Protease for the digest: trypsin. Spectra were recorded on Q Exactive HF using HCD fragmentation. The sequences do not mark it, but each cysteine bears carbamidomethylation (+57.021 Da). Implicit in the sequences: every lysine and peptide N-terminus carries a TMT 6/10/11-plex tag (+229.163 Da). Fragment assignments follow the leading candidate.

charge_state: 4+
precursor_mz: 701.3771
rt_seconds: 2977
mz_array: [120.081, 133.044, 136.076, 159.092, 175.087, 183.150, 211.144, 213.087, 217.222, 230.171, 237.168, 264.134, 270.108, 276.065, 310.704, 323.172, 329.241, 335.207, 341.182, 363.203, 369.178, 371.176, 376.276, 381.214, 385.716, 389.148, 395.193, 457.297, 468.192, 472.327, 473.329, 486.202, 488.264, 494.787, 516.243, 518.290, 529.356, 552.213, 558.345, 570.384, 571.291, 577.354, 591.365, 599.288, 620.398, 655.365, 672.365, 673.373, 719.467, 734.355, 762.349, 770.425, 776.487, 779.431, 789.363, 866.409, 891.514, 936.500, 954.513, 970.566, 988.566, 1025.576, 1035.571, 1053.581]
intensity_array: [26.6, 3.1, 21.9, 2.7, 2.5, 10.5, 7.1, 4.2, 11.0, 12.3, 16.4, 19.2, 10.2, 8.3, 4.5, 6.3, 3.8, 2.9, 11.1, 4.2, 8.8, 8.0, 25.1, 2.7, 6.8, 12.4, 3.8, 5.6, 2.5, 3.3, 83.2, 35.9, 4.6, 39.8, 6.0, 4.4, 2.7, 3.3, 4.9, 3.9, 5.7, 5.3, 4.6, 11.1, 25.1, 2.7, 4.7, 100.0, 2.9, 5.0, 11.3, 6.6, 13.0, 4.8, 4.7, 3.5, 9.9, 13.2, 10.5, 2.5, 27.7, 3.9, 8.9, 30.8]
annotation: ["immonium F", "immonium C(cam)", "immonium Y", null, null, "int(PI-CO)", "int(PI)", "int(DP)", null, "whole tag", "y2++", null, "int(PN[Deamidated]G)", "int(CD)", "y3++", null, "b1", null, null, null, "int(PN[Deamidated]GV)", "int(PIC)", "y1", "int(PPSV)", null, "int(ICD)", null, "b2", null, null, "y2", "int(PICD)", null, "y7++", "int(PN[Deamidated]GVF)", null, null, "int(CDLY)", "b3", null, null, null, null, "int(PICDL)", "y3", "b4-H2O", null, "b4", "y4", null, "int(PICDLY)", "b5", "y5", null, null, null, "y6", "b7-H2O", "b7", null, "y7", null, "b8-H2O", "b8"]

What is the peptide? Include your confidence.
VQTDPPSVPICDLYPN[Deamidated]GVFPK
Chance of being right: 99%
Other contenders: -

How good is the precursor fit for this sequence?
Calculated m/z: 701.3752; error: +2.8 ppm.